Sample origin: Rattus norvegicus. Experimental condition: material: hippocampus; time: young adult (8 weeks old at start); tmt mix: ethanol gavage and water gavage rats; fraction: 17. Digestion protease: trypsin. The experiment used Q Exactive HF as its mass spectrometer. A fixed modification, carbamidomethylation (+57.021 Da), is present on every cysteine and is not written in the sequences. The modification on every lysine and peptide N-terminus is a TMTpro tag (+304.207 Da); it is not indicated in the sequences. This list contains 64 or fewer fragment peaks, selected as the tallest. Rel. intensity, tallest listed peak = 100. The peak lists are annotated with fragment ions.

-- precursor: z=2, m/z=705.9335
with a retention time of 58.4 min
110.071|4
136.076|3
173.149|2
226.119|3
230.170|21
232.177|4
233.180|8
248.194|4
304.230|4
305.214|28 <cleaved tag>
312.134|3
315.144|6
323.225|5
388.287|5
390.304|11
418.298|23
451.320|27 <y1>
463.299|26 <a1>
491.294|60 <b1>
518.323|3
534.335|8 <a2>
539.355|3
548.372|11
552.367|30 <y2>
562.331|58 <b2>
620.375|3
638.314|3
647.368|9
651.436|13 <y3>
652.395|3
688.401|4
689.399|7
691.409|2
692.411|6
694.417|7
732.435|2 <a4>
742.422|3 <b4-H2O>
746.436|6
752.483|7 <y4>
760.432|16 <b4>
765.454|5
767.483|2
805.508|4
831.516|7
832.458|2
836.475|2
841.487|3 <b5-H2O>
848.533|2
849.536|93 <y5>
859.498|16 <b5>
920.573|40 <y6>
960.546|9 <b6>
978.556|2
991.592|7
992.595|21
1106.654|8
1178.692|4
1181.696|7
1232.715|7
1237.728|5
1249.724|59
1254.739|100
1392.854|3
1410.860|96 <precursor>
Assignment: WAPTVTK
Estimated confidence: almost certain
Modified residues: only the fixed ones | Formula: C54[13C]14H109N11[15N]4O16 | Precursor mass error: -0.2 ppm | Explained intensity: 56% | Cleavages seen: 6 of 6 | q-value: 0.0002 | Observed mass: 1409.852 Da